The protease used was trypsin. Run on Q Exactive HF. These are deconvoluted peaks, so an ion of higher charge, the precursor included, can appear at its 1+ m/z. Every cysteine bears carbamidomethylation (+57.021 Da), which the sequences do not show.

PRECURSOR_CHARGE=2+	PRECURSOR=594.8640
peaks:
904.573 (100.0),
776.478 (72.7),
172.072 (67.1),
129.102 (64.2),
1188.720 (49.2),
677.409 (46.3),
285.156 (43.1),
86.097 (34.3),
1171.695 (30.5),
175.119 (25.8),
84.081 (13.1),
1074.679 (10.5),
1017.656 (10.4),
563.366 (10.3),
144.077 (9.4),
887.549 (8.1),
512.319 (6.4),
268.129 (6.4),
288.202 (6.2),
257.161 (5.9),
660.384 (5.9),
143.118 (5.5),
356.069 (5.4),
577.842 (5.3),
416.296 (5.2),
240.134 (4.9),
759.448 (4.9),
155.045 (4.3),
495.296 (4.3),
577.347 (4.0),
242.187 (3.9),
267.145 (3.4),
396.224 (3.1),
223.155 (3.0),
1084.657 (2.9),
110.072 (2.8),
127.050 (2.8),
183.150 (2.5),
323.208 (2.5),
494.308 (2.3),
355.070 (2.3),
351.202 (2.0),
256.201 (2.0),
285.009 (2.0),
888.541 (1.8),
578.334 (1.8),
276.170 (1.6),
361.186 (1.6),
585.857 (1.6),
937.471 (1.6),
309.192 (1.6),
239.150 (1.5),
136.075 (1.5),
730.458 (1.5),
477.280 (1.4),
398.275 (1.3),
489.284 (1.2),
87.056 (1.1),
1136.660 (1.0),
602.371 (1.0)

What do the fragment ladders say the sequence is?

The precursor has m/z 594.8640 and charge 2+, which gives a neutral mass of 1187.713 Da.

The y series goes from the C-terminus, and its starting value is water plus a proton (19.018):
y1 175.119: +156.101 = R
y2 288.202: +113.083 = L/I
y3 416.296: +128.094 = K
y4 563.366: +147.070 = F
y5 677.409: +114.043 = N
y6 776.478: +99.069 = V
y7 904.573: +128.095 = K
y8 1017.656: +113.083 = L/I
y9 1074.679: +57.023 = G
From the last y ion to the intact peptide (MH+): 114.04 = N

From a start of one proton (1.007), the b ions read from the N-terminal end:
b2 172.072: +171.065 = a gap that may be G + N (this step gives no order)
b3 285.156: +113.084 = L/I
b5 512.319: +227.163 = a gap that may be K + V (this step gives no order)

The sequence assigned to this spectrum is NGIKVNFKIR, and its computed mass is 1187.714 Da. The masses do not tell L from I, so that choice is not read from the ladders.

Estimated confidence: very strong, 99%
Marked peaks: 84.081 -> K-NH3 immonium | 86.097 -> L/I immonium | 87.056 -> a1 | 144.077 -> a2 | 155.045 -> b2-NH3 | 172.072 -> b2 | 175.119 -> y1 | 242.187 -> internal IK | 257.161 -> a3 | 267.145 -> b3-H2O | 268.129 -> b3-NH3 | 276.170 -> internal FK | 285.156 -> b3 | 288.202 -> y2 | 361.186 -> internal VNF | 396.224 -> b4-NH3 | 398.275 -> internal GIKV | 416.296 -> y3 | 489.284 -> internal KVNF | 494.308 -> b5-H2O | 495.296 -> b5-NH3 | 512.319 -> b5 | 563.366 -> y4 | 585.857 -> precursor-H2O²⁺ | 660.384 -> y5-NH3 | 677.409 -> y5 | 759.448 -> y6-NH3 | 776.478 -> y6 | 887.549 -> y7-NH3 | 904.573 -> y7 | 1017.656 -> y8 | 1074.679 -> y9 | 1188.720 -> precursor